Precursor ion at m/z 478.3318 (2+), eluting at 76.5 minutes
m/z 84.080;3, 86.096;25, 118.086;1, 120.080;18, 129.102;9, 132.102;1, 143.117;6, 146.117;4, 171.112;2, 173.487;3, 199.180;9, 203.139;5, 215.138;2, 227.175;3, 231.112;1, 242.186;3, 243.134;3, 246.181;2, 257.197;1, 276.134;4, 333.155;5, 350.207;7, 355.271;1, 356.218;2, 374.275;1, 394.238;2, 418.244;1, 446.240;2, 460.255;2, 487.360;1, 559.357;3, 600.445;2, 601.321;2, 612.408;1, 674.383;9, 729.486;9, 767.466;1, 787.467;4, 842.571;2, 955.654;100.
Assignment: LIEILKKV
Confidence: very high, 99%
Other contenders: none found
Calculated monoisotopic mass: 954.6478 Da
Mass error: +1.4 ppm
Source protein: Programmed cell death protein 5 (PDCD5, O14737)
Protein's organism: Homo sapiens
Order taken from the database: none
Ion assignments: imm K-NH3 at 84.080; imm L/I at 86.096; y(1) at 118.086; a(2) at 199.180; b(2) at 227.175; y(2) at 246.181; int(ILK) at 355.271; b(3) at 356.218; y(3) at 374.275; y(4) at 487.360; y(5) at 600.445; y(6) at 729.486; y(7) at 842.571; p at 955.654

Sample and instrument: The sample derives from Homo sapiens. Sample conditions: run type: fraction series; strain: SK-N-MC expressing HLA-A*02:01; material: cells; health: Ewing sarcoma; treatment: untreated; extract: HLA class I peptides (bb7.2 immunoprecipitation); fraction: 5. These are peptides measured without any protease digest. The instrument was Orbitrap Fusion.